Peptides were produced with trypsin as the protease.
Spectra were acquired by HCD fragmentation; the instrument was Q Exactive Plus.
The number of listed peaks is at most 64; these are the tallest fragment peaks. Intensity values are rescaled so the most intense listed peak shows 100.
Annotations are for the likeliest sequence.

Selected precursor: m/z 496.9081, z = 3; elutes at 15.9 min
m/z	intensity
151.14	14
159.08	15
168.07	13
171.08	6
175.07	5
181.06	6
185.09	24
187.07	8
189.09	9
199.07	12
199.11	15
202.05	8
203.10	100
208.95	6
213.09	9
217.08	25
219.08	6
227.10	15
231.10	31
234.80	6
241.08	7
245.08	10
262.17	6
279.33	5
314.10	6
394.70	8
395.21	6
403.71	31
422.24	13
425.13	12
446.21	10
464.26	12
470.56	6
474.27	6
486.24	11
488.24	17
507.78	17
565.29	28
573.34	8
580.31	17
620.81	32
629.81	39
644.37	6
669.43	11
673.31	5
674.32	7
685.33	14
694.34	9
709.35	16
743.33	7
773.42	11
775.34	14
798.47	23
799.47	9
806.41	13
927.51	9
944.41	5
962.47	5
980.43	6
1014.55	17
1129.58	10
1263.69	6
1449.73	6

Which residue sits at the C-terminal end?
Lysine, symbol K.

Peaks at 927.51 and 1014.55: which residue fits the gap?
gap=87.04; residue=serine (S); residue mass=87.03

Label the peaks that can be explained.
151.14 [y1]; 669.43 [y5]; 798.47 [y6]; 927.51 [y7]; 464.26 [y7^2]; 1014.55 [y8]; 507.78 [y8^2]; 1129.58 [y9]; 565.29 [y9^2]; 629.81 [y10^2]; 694.34 [y11^2]; 231.10 [b2]; 262.17 [y2-NH3]; 620.81 [y10-H2O^2]; 685.33 [y11-H2O^2]; 213.09 [b2-H2O]; 203.10 [a2]; 189.09 [internal SE-CO]; 199.07 [internal SE-H2O]; 217.08 [internal SE]; 245.08 [internal ED]

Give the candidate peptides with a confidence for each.
TEEDSEEVR[Label:13C(6)]EQK[Label:2H(4)]
Certainty: 99%

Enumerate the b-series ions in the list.
b2.

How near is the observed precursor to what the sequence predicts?
The calculated m/z is 496.9068, so the error is +2.7 ppm.